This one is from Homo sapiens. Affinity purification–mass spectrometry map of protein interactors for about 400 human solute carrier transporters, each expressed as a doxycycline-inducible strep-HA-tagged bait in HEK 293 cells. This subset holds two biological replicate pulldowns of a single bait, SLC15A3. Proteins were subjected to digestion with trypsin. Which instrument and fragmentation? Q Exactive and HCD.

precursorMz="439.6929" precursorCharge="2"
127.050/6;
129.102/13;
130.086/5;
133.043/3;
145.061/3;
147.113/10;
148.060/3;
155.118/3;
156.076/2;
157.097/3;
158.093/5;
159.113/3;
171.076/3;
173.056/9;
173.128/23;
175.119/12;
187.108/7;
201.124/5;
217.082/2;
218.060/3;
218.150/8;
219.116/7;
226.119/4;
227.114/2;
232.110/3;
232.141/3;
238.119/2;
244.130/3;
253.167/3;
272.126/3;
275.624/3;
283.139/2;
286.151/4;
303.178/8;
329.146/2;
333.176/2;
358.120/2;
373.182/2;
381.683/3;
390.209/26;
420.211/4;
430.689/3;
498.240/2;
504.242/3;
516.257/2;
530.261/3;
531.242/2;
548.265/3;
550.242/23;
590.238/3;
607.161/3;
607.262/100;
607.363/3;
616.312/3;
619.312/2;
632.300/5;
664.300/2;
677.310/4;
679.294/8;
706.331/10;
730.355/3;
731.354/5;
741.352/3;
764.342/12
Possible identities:
#1 GDVGC(+57.02)SAGR (confidence 99%)
Modified residues: carbamidomethylation on C5
Formula: C32H55N13O14S
Share of listed intensity explained: 57%
Bond coverage: 7 of 8
Protein's organism: Homo sapiens
Precursor neutral mass: 877.371 Da
Stretches of unproven order: G1-D2
Identified fragments: 129.102 is int(VG-CO) | 133.043 is immonium C(cam) | 145.061 is a2 | 157.097 is int(VG) | 158.093 is y1-NH3 | 173.056 is b2 | 175.119 is y1 | 218.060 is int(GC(+57.02)) | 232.141 is y2 | 244.130 is a3 | 272.126 is b3 | 275.624 is y5^2 | 286.151 is y3-NH3 | 303.178 is y3 | 329.146 is b4 | 373.182 is y4-NH3 | 390.209 is y4 | 430.689 is prec-H2O^2 | 550.242 is y5 | 590.238 is y6-NH3 | 607.262 is y6 | 706.331 is y7
Further peaks fit a co-eluting peptide: ISEQSDAK (2+, m/z 439.22): 147.113 is y1 | 201.124 is b2 | 218.150 is y2 | 333.176 is y3 | 420.211 is y4 | 548.265 is y5 | 677.310 is y6 | 764.342 is y7